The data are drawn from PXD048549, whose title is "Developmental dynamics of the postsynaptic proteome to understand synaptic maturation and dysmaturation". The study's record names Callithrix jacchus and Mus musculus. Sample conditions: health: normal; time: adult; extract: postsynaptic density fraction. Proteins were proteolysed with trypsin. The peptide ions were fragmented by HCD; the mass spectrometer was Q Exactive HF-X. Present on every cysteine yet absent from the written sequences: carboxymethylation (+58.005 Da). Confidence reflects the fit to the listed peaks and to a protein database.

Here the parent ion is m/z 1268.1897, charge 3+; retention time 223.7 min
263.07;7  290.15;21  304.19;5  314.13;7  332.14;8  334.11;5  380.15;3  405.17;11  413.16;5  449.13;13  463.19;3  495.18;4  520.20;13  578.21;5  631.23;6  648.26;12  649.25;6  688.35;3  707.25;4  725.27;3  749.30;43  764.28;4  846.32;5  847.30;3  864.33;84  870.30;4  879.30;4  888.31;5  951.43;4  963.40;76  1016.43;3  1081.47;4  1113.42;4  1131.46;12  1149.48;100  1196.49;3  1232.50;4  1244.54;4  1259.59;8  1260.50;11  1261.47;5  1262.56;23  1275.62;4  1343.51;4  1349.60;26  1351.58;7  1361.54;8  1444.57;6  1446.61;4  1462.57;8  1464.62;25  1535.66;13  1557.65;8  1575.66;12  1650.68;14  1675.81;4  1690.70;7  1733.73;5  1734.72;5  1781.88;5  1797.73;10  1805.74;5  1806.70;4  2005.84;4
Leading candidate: TETYDDYKDETTIDDSIM(+15.99)DADSLWVDTQDDDR
Estimated probability: 99%
Modified residues: oxidation on M18; Explained intensity: 82%; Bonds covered: 21 of 31; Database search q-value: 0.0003; Observed mass: 3801.547 Da
Annotated peaks:
internal-M(+15.99)D	263.07
y2+	290.15
b3-H2O+	314.13
b3+	332.14
internal-M(+15.99)DA	334.11
internal-TYD	380.15
y3+	405.17
internal-M(+15.99)DAD	449.13
internal-DSIM(+15.99)	463.19
y4+	520.20
y5-NH3+	631.23
y5+	648.26
b6-H2O+	707.25
b6+	725.27
y6+	749.30
y7-H2O+	846.32
y7-NH3+	847.30
y7+	864.33
y8+	963.40
b9-H2O+	1113.42
b9+	1131.46
y9+	1149.48
y10+	1262.56
y11+	1349.60
b11+	1361.54
b12-H2O+	1444.57
y12-H2O+	1446.61
b12+	1462.57
y12+	1464.62
y13+	1535.66
b13-H2O+	1557.65
b13+	1575.66
y14+	1650.68
b14+	1690.70
y15+	1797.73
b17+	2005.84